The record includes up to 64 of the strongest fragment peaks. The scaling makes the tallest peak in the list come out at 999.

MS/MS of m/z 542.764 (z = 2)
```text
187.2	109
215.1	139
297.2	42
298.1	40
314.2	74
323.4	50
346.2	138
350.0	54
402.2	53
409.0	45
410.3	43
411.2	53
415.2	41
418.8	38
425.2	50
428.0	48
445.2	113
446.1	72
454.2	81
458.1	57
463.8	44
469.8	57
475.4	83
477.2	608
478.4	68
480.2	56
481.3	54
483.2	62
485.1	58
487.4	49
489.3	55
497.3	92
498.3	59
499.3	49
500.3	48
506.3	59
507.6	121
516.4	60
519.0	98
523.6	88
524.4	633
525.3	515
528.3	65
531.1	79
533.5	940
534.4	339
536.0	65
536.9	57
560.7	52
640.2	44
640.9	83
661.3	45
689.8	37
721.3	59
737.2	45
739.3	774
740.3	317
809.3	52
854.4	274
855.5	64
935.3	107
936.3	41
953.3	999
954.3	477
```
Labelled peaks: 953.3 = b8, 533.5 = p-H2O++, 739.3 = b6, 954.3 = b8 iso1, 740.3 = b6 iso1, 854.4 = b7, 346.2 = y3, 445.2 = y4, 935.3 = b8-H2O, 528.3 = y5-H2O, 855.5 = b7 iso1, 721.3 = b6-H2O, 661.3 = y6, 640.2 = b5, 936.3 = b8-H2O iso1
Sequence: FEFDTVDVL (very strong, 99%)
Mods: none | Chemical formula: C51H73N9O17 | Calculated monoisotopic mass: 1083.5124 Da | Intensity explained: 48% | Backbone bonds with an ion: 5 of 8 | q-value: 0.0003 | Measured neutral mass: 1083.513 Da | Order not shown by the fragments: F1-F3, D4-T5

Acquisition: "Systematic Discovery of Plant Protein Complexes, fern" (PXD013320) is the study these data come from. The sample was sourced from Ceratopteris richardii. Proteolysis was carried out with trypsin. What were the spectra measured on? Orbitrap Fusion. The fragment scans are low resolution (about ±0.5 m/z).